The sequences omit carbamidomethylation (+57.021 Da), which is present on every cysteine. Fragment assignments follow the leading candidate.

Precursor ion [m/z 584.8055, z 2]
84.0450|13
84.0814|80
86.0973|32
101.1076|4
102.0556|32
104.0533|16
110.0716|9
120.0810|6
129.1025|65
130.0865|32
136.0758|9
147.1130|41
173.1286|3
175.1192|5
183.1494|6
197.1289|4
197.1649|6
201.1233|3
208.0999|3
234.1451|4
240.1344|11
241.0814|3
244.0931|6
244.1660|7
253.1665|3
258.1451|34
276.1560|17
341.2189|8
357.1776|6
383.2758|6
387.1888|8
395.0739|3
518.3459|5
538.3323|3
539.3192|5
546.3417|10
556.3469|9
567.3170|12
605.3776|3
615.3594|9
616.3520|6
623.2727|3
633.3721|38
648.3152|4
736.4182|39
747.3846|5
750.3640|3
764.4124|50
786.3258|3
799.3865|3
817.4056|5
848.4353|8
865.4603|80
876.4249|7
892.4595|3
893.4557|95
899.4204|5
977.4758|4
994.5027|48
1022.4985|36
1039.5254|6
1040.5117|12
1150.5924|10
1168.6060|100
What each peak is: y1 at 147.11, y2 at 276.16, y5 at 623.27, y7 at 899.42, b3 at 383.28, b4 at 546.34, b5 at 633.37, b6 at 764.41, b7 at 893.46, b8 at 1022.50, y1-H2O at 129.10, y1-NH3 at 130.09, y2-H2O at 258.15, y3-H2O at 387.19, b2-NH3 at 253.17, b5-H2O at 615.36, b5-NH3 at 616.35, b6-NH3 at 747.38, b7-NH3 at 876.42, a4 at 518.35, a5 at 605.38, a6 at 736.42, a7 at 865.46, a8 at 994.50, precursor at 1168.61, imm E-H2O at 84.05, imm K-NH3 at 84.08, imm L/I at 86.10, imm K at 101.11, imm E at 102.06, imm M at 104.05, imm Y at 136.08
Candidate peptides:
* RILYSMEEK (99%)
Chemical formula: C51H85N13O16S
Error: +0.6 ppm
Intensity explained: 84%
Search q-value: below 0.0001
Measured neutral mass: 1167.596 Da
Residues the ladder does not order: R1-I2

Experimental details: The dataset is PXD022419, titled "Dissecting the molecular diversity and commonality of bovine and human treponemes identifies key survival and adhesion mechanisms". Proteins were cut into peptides with trypsin. The instrument in this experiment was Q Exactive.